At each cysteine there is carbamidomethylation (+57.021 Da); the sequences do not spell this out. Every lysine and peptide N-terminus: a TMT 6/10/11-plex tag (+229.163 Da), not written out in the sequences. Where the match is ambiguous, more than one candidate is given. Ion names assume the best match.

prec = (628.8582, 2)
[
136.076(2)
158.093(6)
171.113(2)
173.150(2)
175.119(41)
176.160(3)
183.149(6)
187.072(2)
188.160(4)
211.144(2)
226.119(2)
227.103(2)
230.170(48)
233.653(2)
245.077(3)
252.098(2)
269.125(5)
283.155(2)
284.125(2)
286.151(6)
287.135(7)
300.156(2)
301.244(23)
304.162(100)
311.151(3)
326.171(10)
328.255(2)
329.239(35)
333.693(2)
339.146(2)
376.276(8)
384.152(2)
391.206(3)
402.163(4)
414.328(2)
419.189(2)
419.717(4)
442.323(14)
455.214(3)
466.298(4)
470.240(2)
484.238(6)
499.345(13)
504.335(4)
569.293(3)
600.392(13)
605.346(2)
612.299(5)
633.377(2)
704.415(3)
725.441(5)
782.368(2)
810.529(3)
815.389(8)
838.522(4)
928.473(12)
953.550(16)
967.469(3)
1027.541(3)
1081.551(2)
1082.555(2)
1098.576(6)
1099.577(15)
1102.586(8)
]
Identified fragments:
ion	m/z
y1	175.119
y2	304.162
y3	419.189
y7	815.389
y8	928.473
b1	329.239
b2	442.323
b3	499.345
b5	725.441
b6	838.522
b7	953.550
y1-NH3	158.093
y2-H2O	286.151
y2-NH3	287.135
y3-NH3	402.163
y5-NH3	612.299
a1	301.244
a2	414.328
a6	810.529
internal IG	171.113
internal PI-CO	183.149
internal GE	187.072
internal PI	211.144
internal EP	227.103
internal DE	245.077
internal GEP	284.125
internal IGE	300.156
internal PID	326.171
internal EPID	455.214
tag ion	230.170
Leading candidate: VIGEPIDER [firm]
Modifications: only the fixed ones
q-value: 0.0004
Protein match: ATP synthase F(1) complex catalytic subunit beta, mitochondrial (Atp5f1b, P56480)
Position in protein: 147-155
Precursor neutral mass: 1255.702 Da
Termini: one end was not made by the enzyme
Residues the ladder does not order: E4-P5

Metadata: Species sampled: Mus musculus. Recorded for this sample: material: spinal cord, Triton X-100 insoluble fraction; extract: 0.5% Triton X-100 insoluble fraction. Digested with trypsin. Instrument | Orbitrap Fusion Lumos.